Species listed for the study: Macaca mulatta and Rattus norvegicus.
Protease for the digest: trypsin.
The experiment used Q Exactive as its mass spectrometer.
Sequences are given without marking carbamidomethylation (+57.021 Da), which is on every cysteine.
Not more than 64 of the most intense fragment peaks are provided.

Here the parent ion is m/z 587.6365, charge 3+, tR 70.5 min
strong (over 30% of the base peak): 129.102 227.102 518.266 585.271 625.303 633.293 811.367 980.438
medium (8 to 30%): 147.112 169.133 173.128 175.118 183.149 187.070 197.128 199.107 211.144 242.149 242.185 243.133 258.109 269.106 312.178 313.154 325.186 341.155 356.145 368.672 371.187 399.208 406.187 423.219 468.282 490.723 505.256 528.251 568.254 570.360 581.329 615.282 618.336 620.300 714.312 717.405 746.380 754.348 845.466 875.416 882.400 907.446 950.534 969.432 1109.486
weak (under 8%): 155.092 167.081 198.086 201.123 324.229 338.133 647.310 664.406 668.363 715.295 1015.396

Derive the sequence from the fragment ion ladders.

Neutral mass 1759.888 Da (precursor m/z 587.6365, 3+).

y-ion series, C-terminus onward, starting at 19.018 (water plus a proton):
y1 175.118: +156.100 = R
y2 312.178: +137.060 = H
y3 399.208: +87.030 = S
y4 528.251: +129.043 = E
y5 585.271: +57.020 = G
y6 714.312: +129.041 = E
y7 811.367: +97.055 = P
y8 882.400: +71.033 = A
y9 969.432: +87.032 = S
Final y -> MH+: 791.46 = a gap that this step does not resolve

The b series goes from the N-terminus, and its starting value is a proton (1.007):
b2 242.185: +241.178 = maybe K + L/I; order not shown
b4 468.282: +226.097 = maybe E + P; order not shown
b6 664.406: +196.124 = maybe P + V; order not shown
b ion 950.534: +286.128 = a gap that this step does not resolve

From b 664.406, y 969.432 and the neutral mass: 128.06 = Q

These steps get as far as [gap 241.178][gap 226.097][gap 196.124]QSAPEGESHR, leaving the gaps open.

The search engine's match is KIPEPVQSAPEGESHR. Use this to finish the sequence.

241.178 Da is KI, whose residues add up to 241.179.
226.097 Da is PE, whose residues add up to 226.095.
196.124 Da is PV, whose residues add up to 196.121.
Peptide mass: 1759.885 Da (calculated).

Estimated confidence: 0.99
Ion assignments:
| m/z | ion |
|---|---|
| 811.367 | y7 |
| 585.271 | y5 |
| 175.118 | y1 |
| 568.254 | y5-NH3 |
| 312.178 | y2 |
| 969.432 | y9 |
| 528.251 | y4 |
| 406.187 | y7²⁺ |
| 714.312 | y6 |
| 399.208 | y3 |
| 242.185 | b2 |
| 423.219 | internal-PEPV |
| 325.186 | internal-PVQ |
| 882.400 | y8 |
| 950.534 | b9 |
| 468.282 | b4 |
| 664.406 | b6 |
| 647.310 | y12²⁺ |
Probably co-isolated: HMALDM[Oxidation]GNEIDTQNR [z=3] - b2 269.106, y4 518.266, y5 633.293, y6 746.380, y7 875.416, b9 1015.396